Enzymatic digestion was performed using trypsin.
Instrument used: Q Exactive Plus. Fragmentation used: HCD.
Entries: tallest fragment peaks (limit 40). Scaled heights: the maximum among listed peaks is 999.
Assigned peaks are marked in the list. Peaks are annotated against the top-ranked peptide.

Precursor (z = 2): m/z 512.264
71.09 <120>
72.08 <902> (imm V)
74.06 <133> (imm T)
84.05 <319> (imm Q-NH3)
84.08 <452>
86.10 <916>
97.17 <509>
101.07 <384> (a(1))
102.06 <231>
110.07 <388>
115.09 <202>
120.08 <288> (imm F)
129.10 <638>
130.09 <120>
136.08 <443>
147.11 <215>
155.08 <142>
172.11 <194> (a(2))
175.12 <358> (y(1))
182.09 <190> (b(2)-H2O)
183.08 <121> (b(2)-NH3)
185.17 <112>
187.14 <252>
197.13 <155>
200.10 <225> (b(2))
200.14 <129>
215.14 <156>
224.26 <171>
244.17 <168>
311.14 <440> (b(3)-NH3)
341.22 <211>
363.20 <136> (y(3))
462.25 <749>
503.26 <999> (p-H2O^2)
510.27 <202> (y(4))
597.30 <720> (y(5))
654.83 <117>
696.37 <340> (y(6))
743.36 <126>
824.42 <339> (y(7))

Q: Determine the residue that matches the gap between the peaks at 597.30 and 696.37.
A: A gap of 99.07 fits valine (V), residue mass 99.07.

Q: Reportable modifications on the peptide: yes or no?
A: Modifications to report: none.

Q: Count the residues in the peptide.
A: 9 amino acid residues.

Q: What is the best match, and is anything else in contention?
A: {"QAQVSFSTR": "99%"}

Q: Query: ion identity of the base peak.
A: Ion p-H2O^2 is the peak at m/z 503.26: the whole peptide after loss of water.

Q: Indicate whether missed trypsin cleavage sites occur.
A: None were missed.